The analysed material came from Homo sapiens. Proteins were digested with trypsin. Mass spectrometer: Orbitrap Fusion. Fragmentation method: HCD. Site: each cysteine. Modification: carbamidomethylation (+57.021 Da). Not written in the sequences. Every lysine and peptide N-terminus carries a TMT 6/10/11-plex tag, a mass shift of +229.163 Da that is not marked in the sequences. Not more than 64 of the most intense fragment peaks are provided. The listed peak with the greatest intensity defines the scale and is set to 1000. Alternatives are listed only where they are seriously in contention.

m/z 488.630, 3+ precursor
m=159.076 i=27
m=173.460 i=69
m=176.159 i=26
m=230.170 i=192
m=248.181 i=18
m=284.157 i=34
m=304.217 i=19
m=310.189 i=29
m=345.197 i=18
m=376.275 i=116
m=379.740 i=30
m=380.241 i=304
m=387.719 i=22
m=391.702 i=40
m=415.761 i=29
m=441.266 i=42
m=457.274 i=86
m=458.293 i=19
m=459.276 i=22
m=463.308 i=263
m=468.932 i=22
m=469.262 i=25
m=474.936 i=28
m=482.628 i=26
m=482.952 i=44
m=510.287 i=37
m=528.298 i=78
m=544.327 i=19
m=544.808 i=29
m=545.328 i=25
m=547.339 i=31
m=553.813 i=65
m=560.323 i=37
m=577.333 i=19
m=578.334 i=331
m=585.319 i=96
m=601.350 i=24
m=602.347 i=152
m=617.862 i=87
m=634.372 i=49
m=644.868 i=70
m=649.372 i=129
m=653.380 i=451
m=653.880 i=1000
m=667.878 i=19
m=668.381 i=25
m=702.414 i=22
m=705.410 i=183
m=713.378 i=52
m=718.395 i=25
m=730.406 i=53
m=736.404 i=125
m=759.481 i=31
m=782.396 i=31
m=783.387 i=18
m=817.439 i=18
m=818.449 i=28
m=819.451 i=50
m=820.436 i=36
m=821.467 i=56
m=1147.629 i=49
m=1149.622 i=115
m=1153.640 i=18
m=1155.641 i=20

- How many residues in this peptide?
  Length: 8 residues.

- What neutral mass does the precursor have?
  1462.868 Da; that is (m/z − 1.00728) times 3.

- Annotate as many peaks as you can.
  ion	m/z
y1 +K	376.275
y3 +GN	547.339
y4 +S	634.372
y5 +A	705.410
y6 +D	820.436
b3 +GKD	759.481
b3 2+	380.241
b4 2+ +A	415.761
b5 2+ +S	459.276
b7 2+ +GN	544.808
precursor-H2O 3+	482.628
precursor-NH3 3+	482.952
whole tag	230.170

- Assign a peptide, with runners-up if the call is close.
  - GKDASGNK, secure, 98%